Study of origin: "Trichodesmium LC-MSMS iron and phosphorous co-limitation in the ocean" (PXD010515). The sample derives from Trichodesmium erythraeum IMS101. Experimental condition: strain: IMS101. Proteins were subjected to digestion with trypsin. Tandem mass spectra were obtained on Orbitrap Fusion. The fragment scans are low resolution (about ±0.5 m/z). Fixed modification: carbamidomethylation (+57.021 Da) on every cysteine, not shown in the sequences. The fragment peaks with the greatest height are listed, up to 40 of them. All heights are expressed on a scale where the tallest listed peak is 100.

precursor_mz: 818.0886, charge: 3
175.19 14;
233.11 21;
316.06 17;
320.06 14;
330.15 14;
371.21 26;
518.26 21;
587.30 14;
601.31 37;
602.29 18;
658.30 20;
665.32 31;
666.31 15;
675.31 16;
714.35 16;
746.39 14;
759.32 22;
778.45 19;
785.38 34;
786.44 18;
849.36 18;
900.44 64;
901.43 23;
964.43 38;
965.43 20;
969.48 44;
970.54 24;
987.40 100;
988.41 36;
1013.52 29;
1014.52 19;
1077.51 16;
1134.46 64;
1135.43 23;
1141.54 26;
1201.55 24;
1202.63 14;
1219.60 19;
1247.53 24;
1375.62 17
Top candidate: TRDDVATLDFLQIDAIFM(ox)PVR
Probability correct: 99%
PTMs: oxidation on M18 | Error: -1.2 ppm | Bond coverage: 14 of 20 | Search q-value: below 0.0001 | Measured neutral mass: 2451.244 Da
Labelled peaks: y1 = 175.19, b6++ = 330.15, y3 = 371.21, y4 = 518.26, b5 = 587.30, b6 = 658.30, y5 = 665.32, y5 isotope = 666.31, b7 = 759.32, y6 = 778.45, y7 = 849.36, y8 = 964.43, y8 isotope = 965.43, b9-H2O = 969.48, b9-H2O isotope = 970.54, b9 = 987.40, b9 isotope = 988.41, y9 = 1077.51, b10 = 1134.46, b10 isotope = 1135.43, b11 = 1247.53, b12 = 1375.62